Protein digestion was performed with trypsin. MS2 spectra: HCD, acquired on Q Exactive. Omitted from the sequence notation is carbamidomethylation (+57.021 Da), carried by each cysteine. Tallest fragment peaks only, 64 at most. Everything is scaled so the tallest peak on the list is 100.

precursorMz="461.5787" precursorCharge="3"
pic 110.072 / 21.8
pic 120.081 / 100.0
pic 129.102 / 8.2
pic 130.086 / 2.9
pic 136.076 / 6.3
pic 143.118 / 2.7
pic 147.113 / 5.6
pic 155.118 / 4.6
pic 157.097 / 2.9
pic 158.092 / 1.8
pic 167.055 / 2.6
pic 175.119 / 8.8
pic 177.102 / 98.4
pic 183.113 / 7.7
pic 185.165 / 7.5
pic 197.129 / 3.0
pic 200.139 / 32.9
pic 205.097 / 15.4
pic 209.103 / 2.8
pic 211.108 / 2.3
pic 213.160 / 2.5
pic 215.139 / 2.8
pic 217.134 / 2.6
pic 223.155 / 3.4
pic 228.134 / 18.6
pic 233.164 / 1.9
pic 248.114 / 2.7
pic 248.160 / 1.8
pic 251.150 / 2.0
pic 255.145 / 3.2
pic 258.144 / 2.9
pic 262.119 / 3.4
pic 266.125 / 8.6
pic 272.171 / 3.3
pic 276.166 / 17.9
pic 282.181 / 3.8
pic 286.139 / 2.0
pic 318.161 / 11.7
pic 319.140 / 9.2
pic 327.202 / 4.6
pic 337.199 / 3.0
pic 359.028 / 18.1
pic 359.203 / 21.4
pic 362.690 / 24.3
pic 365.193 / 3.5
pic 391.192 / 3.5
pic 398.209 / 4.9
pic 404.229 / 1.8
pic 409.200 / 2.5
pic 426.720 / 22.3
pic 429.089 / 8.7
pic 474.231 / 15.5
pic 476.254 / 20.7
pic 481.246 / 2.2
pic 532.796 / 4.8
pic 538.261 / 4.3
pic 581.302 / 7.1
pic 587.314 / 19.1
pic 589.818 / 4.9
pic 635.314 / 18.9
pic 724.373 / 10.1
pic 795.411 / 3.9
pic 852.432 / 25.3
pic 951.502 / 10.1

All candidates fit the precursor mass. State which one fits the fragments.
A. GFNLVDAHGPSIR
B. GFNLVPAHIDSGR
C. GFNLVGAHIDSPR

Answer C: GFNLVGAHIDSPR.

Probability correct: 0.99
What each peak is: 120.081 Imm-F, 177.102 a2, 200.139 NL-CO internal, 852.432 y8, 362.690 y6²⁺, 426.720 y8²⁺, 110.072 Imm-H, 359.203 y3, 476.254 y9²⁺, 587.314 y5, 228.134 NL internal, 474.231 y4, 205.097 b2, 724.373 y6, 951.502 y9, 319.140 b3, 175.119 y1, 266.125 GAH internal, 129.102 VG-CO internal, 185.165 LV-CO internal, 581.302 y11-NH3²⁺, 589.818 y11²⁺, 398.209 y7²⁺, 532.796 y10²⁺, 327.202 NLV internal, 795.411 y7, 365.193 VGAH internal, 262.119 FN internal, 223.155 HI-CO internal, 272.171 y2, 255.145 y2-NH3, 157.097 VG internal, 209.103 AH internal, 213.160 LV internal, 251.150 HI internal, 158.092 y1-NH3